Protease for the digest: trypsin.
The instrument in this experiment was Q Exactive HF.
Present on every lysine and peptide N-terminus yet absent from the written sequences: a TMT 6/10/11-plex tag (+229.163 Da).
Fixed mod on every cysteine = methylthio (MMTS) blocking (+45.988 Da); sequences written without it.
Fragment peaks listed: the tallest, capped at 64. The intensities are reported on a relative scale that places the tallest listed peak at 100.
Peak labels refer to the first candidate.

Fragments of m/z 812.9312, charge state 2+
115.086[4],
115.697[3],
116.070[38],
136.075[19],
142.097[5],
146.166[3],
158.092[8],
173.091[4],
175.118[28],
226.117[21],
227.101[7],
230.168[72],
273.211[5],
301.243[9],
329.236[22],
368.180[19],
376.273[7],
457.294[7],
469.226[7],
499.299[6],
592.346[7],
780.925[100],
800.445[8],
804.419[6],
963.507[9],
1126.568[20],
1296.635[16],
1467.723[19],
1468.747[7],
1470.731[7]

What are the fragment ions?
ion	m/z
y1	175.12
y4	499.30
y10	1296.64
b1	329.24
b2	457.29
b5	800.45
b6	963.51
b7	1126.57
y1-NH3	158.09
a1	301.24
precursor-NH3^2	804.42
imm Y	136.08
cleaved tag	230.17

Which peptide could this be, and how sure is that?
1. VQSQQYYPQVR - 99%

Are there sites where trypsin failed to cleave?
None were missed.

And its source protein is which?
Protein transport protein Sec31A (Sec31a, Q9Z2Q1, Rattus norvegicus), residues 826 to 836.